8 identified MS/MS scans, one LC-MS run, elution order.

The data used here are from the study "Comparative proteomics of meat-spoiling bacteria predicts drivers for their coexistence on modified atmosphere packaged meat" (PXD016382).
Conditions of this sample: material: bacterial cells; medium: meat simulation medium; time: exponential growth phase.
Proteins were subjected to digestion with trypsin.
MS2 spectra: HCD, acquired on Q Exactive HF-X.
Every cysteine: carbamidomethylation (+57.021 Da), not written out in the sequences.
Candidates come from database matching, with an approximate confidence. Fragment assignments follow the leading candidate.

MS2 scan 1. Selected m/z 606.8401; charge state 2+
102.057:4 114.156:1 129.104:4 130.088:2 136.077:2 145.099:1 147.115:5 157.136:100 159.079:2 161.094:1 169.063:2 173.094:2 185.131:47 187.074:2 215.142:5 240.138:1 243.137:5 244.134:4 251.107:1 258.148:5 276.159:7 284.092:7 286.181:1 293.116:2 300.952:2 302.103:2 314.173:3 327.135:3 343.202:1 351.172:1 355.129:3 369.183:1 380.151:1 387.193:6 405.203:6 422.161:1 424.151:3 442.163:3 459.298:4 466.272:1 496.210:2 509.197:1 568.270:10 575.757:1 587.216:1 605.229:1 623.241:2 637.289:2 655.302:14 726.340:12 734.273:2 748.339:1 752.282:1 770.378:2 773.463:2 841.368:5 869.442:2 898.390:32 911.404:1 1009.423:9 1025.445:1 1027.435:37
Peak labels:
147.115 → y1
459.298 → y4
773.463 → y7
466.272 → y9++
369.183 → b4
129.104 → y1-H2O
130.088 → y1-NH3
351.172 → b4-H2O
Candidate peptides:
  (pyro)-QAVSASNIPSKK | high
Modified residues: cyclisation to pyroglutamate on the N-terminus
Elemental formula: C52H89N15O18
Intensity explained: 5%
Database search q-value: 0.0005
Stretches of unproven order: Q1-V3, S6-I8, P9-K11
Looks chimeric with: ALEGDASYEEK [z=2] - b2 185.131, y2 276.159, b3 314.173, y3 405.203, y4 568.270, y5 655.302, y6 726.340, y7 841.368, y8 898.390, y9 1027.435

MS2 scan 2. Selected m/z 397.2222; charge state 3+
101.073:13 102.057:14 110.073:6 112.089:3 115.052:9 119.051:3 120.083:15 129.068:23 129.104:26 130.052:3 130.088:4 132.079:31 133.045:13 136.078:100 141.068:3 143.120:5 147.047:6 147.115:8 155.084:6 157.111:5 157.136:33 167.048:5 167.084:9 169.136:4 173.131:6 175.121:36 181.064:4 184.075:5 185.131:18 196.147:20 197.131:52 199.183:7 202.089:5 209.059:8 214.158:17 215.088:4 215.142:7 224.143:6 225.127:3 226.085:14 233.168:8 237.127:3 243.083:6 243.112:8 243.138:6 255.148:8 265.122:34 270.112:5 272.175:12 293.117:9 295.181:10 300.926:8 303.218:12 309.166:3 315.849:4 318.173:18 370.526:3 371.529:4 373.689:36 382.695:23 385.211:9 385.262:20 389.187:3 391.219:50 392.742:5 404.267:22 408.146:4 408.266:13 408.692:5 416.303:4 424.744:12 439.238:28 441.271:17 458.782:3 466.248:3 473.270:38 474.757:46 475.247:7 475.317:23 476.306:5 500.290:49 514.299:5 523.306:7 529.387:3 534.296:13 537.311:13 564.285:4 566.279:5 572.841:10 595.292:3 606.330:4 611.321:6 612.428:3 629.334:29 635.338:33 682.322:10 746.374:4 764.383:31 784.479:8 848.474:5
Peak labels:
175.121 → y1
303.218 → y2
404.267 → y3
635.338 → y5
318.173 → y5++
764.383 → y6
382.695 → y6++
439.238 → y7++
474.757 → y8++
157.111 → y1-H2O
309.166 → y5-H2O++
746.374 → y6-H2O
373.689 → y6-H2O++
466.248 → y8-NH3++
224.143 → b2-H2O
225.127 → b2-NH3
295.181 → b3-H2O
408.266 → b4-H2O
537.311 → b5-H2O
101.073 → a1
214.158 → a2
391.219 → p-H2O+++
102.057 → Imm-E
112.089 → Imm-R-NH3
133.045 → Imm-C(cam)
Candidate peptides:
  QIALECATKR | very high
Modified residues: only the fixed ones
Elemental formula: C49H88N16O16S
Intensity explained: 34%
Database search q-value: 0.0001
Stretches of unproven order: Q1-I2, C6-A7

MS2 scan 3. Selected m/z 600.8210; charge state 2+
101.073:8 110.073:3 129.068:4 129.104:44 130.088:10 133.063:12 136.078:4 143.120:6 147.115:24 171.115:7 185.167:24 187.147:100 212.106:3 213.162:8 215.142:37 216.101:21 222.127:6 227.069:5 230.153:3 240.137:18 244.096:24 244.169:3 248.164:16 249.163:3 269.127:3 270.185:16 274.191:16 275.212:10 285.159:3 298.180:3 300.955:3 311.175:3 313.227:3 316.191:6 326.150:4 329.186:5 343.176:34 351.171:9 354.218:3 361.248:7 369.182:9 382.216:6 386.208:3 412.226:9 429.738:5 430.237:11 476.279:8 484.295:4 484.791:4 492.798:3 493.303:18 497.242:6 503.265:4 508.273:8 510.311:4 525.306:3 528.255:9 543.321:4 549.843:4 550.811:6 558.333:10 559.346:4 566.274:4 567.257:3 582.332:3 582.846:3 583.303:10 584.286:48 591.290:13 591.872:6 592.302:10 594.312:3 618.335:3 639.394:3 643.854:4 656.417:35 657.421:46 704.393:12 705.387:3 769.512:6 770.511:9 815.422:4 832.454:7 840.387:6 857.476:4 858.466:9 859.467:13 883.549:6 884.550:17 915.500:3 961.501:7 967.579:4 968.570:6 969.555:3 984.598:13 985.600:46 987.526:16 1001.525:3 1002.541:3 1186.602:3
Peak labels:
147.115 → y1
248.164 → y2
361.248 → y3
476.279 → y4
704.393 → y6
832.454 → y7
961.501 → y8
240.137 → b2
369.182 → b3
497.242 → b4
840.387 → b7
129.104 → y1-H2O
130.088 → y1-NH3
230.153 → y2-H2O
815.422 → y7-NH3
222.127 → b2-H2O
351.171 → b3-H2O
592.302 → p-NH3++
101.073 → Imm-Q
Candidate peptides:
  (pyro)-QKEQIDDITK | high
Modified residues: cyclisation to pyroglutamate on the N-terminus
Elemental formula: C51H85N13O20
Intensity explained: 20%
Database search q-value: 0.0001
Protein match: Alkaline phosphatase (CKN69_12880, A0A2R8A1R6)
Stretches of unproven order: Q1-K2, I5-D6

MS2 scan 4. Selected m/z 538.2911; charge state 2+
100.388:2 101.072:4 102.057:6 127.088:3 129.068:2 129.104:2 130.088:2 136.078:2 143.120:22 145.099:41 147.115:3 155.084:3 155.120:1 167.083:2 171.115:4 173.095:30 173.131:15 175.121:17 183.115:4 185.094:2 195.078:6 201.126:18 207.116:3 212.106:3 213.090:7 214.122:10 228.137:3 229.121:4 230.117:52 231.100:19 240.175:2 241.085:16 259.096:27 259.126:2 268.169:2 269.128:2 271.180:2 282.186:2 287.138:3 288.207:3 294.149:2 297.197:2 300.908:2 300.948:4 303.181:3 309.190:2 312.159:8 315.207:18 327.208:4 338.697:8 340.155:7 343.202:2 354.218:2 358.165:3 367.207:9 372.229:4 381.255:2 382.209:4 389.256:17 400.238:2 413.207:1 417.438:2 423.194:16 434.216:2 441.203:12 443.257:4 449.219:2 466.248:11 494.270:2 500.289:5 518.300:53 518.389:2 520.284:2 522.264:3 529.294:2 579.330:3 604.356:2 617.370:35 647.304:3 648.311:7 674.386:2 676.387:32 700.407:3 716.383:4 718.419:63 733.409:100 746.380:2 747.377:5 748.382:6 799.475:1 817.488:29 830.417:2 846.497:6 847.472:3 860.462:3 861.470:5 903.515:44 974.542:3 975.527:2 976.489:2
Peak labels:
175.121 → y1
288.207 → y2
389.256 → y3
518.300 → y4
617.370 → y5
309.190 → y5++
718.419 → y6
817.488 → y7
259.096 → b2
358.165 → b3
271.180 → y2-NH3
372.229 → y3-NH3
500.289 → y4-H2O
700.407 → y6-H2O
799.475 → y7-H2O
241.085 → b2-H2O
340.155 → b3-H2O
441.203 → b4-H2O
102.057 → a1
231.100 → a2
443.257 → int. VETL
Candidate peptides:
  EEVTVETLR | very high
Modified residues: none
Elemental formula: C45H78N12O18
Intensity explained: 35%
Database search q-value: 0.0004
Stretches of unproven order: none
Looks chimeric with: TAGIGPIYQR [z=2] - b2 173.095, b3 230.117, y2 303.181, b4 343.202, y3 466.248, y4 579.330, y5 676.387, y6 733.409, y7 846.497, y8 903.515

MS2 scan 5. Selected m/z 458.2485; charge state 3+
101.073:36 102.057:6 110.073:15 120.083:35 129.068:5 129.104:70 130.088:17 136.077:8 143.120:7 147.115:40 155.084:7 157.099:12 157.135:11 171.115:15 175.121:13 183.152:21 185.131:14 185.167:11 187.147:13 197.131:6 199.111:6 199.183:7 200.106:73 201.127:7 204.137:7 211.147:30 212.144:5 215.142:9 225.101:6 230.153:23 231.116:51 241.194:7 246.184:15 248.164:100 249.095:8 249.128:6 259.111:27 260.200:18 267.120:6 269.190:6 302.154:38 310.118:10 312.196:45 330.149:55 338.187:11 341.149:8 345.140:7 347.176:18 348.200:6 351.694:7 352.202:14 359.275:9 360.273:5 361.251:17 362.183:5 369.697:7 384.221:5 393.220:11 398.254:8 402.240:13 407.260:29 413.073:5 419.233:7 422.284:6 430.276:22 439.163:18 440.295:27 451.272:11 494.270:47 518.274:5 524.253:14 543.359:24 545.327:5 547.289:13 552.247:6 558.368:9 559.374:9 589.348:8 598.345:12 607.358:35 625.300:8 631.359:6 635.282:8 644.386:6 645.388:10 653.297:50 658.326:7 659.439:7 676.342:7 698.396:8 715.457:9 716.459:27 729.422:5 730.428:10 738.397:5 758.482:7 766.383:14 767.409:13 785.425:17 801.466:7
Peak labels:
147.115 → y1
246.184 → y2
393.220 → y3
494.270 → y4
607.358 → y5
215.142 → b2
352.202 → b3
524.253 → b5
653.297 → b6
766.383 → b7
129.104 → y1-H2O
130.088 → y1-NH3
543.359 → y5-CH4SO
589.348 → y5-H2O
197.131 → b2-H2O
635.282 → b6-H2O
187.147 → a2
625.300 → a6
102.057 → Imm-E
110.073 → Imm-H
Candidate peptides:
  TIHGDEILTM(ox)VK | very high
Modified residues: oxidation on M10
Elemental formula: C59H101N15O20S
Intensity explained: 26%
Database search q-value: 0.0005
Stretches of unproven order: T1-I2, G4-D5

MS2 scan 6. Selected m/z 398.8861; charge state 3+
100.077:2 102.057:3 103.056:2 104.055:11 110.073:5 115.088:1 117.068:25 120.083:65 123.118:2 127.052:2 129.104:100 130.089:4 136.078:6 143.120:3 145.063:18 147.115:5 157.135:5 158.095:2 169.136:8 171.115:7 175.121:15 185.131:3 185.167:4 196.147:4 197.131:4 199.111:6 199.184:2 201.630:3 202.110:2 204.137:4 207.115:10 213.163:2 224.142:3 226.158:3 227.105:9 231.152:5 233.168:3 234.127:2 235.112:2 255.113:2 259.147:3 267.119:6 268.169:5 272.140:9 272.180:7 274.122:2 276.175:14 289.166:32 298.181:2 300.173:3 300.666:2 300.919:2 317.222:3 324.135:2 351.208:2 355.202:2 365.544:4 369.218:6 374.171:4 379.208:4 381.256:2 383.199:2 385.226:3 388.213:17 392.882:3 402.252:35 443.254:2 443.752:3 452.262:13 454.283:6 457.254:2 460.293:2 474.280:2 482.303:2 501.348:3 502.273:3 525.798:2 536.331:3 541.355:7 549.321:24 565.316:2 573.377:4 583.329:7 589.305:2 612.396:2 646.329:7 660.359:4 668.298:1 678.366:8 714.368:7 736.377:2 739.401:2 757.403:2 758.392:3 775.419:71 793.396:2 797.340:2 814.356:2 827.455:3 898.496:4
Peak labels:
175.121 → y1
289.166 → y2
402.252 → y3
201.630 → y3++
549.321 → y4
678.366 → y5
775.419 → y6
388.213 → y6++
452.262 → y7++
525.798 → y8++
145.063 → b2
259.147 → b5++
646.329 → b6
793.396 → b7
158.095 → y1-NH3
272.140 → y2-NH3
385.226 → y3-NH3
660.359 → y5-H2O
757.403 → y6-H2O
758.392 → y6-NH3
379.208 → y6-H2O++
443.254 → y7-H2O++
443.752 → y7-NH3++
127.052 → b2-H2O
274.122 → b3-H2O
117.068 → a2
392.882 → p-H2O+++
199.111 → int. PE-CO
207.115 → int. SF-CO
226.158 → int. KP
227.105 → int. PE
235.112 → int. SF
276.175 → int. FK
355.202 → int. KPE
502.273 → int. FKPE
102.057 → Imm-E
120.083 → Imm-F
Candidate peptides:
  GSFKPEFLNR | very high
Modified residues: none
Elemental formula: C55H83N15O15
Intensity explained: 57%
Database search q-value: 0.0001
Stretches of unproven order: G1-S2

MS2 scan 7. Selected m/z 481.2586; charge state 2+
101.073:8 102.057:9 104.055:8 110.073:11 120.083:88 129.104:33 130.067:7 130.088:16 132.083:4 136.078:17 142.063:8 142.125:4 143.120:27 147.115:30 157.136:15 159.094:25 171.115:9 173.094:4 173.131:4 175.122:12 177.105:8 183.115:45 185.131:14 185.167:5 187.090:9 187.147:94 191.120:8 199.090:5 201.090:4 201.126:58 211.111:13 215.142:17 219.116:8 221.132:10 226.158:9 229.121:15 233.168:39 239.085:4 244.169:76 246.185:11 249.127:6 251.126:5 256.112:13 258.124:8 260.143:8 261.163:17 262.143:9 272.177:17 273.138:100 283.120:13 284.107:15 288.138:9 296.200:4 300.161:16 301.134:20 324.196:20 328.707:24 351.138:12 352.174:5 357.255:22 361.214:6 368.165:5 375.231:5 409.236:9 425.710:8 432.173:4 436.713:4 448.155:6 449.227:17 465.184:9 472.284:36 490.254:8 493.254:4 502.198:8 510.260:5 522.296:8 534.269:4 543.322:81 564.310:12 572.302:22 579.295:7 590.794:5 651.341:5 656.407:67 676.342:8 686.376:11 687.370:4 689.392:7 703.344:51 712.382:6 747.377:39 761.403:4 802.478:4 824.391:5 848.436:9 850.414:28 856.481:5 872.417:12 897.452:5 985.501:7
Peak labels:
147.115 → y1
246.185 → y2
361.214 → y3
490.254 → y4
676.342 → y5
747.377 → y6
215.142 → b2
129.104 → y1-H2O
130.088 → y1-NH3
187.147 → a2
102.057 → Imm-E
159.094 → Imm-W
Candidate peptides:
  TIAWEDVK | very high
Modified residues: none
Elemental formula: C44H68N10O14
Intensity explained: 18%
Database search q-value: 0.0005
Protein match: AIPR family protein (MX635_10180, A0AAW8RAR8)
Stretches of unproven order: T1-I2

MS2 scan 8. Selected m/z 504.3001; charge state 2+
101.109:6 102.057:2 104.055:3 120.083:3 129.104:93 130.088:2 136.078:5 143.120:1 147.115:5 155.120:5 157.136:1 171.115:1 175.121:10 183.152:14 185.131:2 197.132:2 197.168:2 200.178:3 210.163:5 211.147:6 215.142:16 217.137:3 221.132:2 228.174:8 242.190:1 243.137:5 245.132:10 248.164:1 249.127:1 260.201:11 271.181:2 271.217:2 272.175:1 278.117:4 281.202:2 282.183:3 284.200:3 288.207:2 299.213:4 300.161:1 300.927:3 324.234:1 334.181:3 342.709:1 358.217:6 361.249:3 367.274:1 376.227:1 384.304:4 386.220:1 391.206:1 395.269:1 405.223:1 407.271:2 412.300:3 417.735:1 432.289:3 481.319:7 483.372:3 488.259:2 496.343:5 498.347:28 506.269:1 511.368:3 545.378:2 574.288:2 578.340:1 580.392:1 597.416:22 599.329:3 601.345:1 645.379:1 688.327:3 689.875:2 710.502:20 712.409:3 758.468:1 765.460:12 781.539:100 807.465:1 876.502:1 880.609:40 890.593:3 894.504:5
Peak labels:
147.115 → y1
260.201 → y2
361.249 → y3
432.289 → y4
545.378 → y5
765.460 → y7
894.504 → y8
243.137 → b2
300.161 → b3
129.104 → y1-H2O
130.088 → y1-NH3
242.190 → y2-H2O
876.502 → y8-H2O
215.142 → a2
101.109 → Imm-K
102.057 → Imm-E
136.078 → Imm-Y
Candidate peptides:
  LEGYLATIK | high
Modified residues: none
Elemental formula: C47H78N10O14
Intensity explained: 31%
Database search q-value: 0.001
Stretches of unproven order: none
Looks chimeric with: KVAIVPILR [z=2] - y1 175.121, b2 228.174, y2 288.207, b3 299.213, b4 412.300, y4 498.347, b5 511.368, y5 597.416, y6 710.502, y7 781.539, y8 880.609